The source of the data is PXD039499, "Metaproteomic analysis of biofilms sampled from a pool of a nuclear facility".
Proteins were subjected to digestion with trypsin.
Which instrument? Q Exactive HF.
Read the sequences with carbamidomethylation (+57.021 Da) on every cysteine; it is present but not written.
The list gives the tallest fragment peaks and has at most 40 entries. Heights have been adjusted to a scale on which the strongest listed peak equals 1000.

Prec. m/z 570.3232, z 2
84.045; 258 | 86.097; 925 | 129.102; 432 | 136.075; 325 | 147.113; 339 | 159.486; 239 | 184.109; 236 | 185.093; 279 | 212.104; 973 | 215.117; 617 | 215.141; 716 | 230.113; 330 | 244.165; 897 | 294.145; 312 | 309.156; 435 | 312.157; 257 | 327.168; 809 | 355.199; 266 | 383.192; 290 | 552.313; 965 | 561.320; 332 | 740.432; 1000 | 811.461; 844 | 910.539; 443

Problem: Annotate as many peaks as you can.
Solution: 147.113 is y1 +K | 244.165 is y2 +P | 740.432 is y7 | 811.461 is y8 +A | 910.539 is y9 +V | 230.113 is b2 +QT | 129.102 is y1-H2O | 355.199 is y3-NH3 | 212.104 is b2-H2O | 312.157 is b3-NH3 | 383.192 is b4-NH3 | 552.313 is b6-H2O | 561.320 is parent-H2O 2+ | 309.156 is internal PTQ-H2O | 327.168 is internal PTQ | 84.045 is Imm-Q-NH3 | 86.097 is Imm-L/I

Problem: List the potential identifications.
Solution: QTVAGIPTQPK (99%)

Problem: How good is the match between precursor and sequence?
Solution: The computed m/z is 570.3246; the error is therefore -2.4 ppm.